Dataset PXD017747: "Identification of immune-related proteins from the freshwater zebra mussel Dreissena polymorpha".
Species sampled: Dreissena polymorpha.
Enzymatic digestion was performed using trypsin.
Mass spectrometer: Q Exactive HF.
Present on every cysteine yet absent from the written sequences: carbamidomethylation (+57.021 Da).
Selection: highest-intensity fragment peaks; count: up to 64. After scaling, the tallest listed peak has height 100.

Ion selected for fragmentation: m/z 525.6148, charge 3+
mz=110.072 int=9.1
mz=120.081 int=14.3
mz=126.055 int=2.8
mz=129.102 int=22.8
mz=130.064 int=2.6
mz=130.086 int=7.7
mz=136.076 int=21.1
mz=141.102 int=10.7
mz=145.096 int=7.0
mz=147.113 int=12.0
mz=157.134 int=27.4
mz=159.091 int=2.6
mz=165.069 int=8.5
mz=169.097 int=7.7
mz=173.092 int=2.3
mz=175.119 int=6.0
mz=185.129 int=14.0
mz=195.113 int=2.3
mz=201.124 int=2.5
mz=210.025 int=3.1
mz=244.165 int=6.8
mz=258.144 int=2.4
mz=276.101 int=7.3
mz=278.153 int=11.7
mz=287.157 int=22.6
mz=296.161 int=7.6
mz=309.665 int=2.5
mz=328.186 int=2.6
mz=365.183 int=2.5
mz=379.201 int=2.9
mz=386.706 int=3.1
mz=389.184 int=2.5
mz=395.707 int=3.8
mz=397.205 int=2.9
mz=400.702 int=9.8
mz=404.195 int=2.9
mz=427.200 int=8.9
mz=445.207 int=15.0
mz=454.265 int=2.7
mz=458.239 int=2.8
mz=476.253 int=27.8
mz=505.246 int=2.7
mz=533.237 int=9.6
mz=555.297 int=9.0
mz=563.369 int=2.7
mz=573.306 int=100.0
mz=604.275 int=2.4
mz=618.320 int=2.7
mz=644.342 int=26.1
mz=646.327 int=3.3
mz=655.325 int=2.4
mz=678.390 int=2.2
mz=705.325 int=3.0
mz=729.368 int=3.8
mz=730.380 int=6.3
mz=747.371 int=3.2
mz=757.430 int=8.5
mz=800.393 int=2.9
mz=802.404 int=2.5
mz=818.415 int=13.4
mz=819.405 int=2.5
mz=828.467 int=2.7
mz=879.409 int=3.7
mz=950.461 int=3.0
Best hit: M(ox)QKEITALAPPTMK
Confidence: 99%
Precursor mass error: +1.1 ppm; Explained intensity: 73%; Backbone bonds with an ion: 12 of 13; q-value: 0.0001; Observed mass: 1573.823 Da; Residues the ladder does not order: M1-Q2
Peak annotations:
mz=110.072 int=9.1 = unassigned
mz=120.081 int=14.3 = unassigned
mz=126.055 int=2.8 = unassigned
mz=129.102 int=22.8 = y1-18
mz=130.064 int=2.6 = unassigned
mz=130.086 int=7.7 = y1-17
mz=136.076 int=21.1 = unassigned
mz=141.102 int=10.7 = int. AP-28
mz=145.096 int=7.0 = int. TA-28
mz=147.113 int=12.0 = y1
mz=157.134 int=27.4 = int. AL-28
mz=159.091 int=2.6 = unassigned
mz=165.069 int=8.5 = unassigned
mz=169.097 int=7.7 = int. AP
mz=173.092 int=2.3 = int. TA
mz=175.119 int=6.0 = unassigned
mz=185.129 int=14.0 = int. AL
mz=195.113 int=2.3 = int. PP
mz=201.124 int=2.5 = unassigned
mz=210.025 int=3.1 = unassigned
mz=244.165 int=6.8 = unassigned
mz=258.144 int=2.4 = int. KE
mz=276.101 int=7.3 = b2
mz=278.153 int=11.7 = y2
mz=287.157 int=22.6 = y5^2
mz=296.161 int=7.6 = int. PPT
mz=309.665 int=2.5 = unassigned
mz=328.186 int=2.6 = unassigned
mz=365.183 int=2.5 = b6-18^2
mz=379.201 int=2.9 = y3
mz=386.706 int=3.1 = unassigned
mz=389.184 int=2.5 = unassigned
mz=395.707 int=3.8 = unassigned
mz=397.205 int=2.9 = unassigned
mz=400.702 int=9.8 = b7-18^2
mz=404.195 int=2.9 = b3
mz=427.200 int=8.9 = int. PPTM
mz=445.207 int=15.0 = unassigned
mz=454.265 int=2.7 = unassigned
mz=458.239 int=2.8 = y4-18
mz=476.253 int=27.8 = y4
mz=505.246 int=2.7 = a4
mz=533.237 int=9.6 = b4
mz=555.297 int=9.0 = y5-18
mz=563.369 int=2.7 = unassigned
mz=573.306 int=100.0 = y5
mz=604.275 int=2.4 = unassigned
mz=618.320 int=2.7 = unassigned
mz=644.342 int=26.1 = y6
mz=646.327 int=3.3 = b5
mz=655.325 int=2.4 = unassigned
mz=678.390 int=2.2 = unassigned
mz=705.325 int=3.0 = unassigned
mz=729.368 int=3.8 = unassigned
mz=730.380 int=6.3 = unassigned
mz=747.371 int=3.2 = b6
mz=757.430 int=8.5 = y7
mz=800.393 int=2.9 = b7-18
mz=802.404 int=2.5 = unassigned
mz=818.415 int=13.4 = b7
mz=819.405 int=2.5 = unassigned
mz=828.467 int=2.7 = y8
mz=879.409 int=3.7 = unassigned
mz=950.461 int=3.0 = unassigned